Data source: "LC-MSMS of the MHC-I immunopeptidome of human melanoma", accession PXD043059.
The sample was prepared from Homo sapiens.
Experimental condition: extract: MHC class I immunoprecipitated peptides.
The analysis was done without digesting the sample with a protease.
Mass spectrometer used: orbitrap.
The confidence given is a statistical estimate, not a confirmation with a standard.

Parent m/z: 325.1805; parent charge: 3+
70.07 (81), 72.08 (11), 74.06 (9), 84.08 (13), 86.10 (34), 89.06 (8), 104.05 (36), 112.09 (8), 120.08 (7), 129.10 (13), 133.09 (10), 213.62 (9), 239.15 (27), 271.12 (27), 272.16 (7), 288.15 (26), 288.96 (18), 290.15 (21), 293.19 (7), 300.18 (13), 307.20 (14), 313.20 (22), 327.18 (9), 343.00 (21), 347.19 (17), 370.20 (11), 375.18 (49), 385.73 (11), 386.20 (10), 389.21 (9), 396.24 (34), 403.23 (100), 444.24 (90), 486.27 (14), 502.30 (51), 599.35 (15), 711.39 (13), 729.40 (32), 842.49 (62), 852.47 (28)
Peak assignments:
ion	m/z
y3 +RDL	403.23
y4 +V	502.30
y5 +P	599.35
y5++	300.18
y7 +RS	842.49
b2 +MR	288.15
b3 +S	375.18
y3-NH3	386.20
b2-NH3	271.12
a3	347.19
immonium P	70.07
immonium V	72.08
immonium L/I	86.10
immonium M	104.05
immonium R-NH3	112.09
Putative peptide: MRSPVRDL
Certainty: firm, 99%
Modified residues: none
Matched intensity: 54%
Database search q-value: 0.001
Protein's organism: Homo sapiens
Measured neutral mass: 972.520 Da
Order taken from the database: R6-L8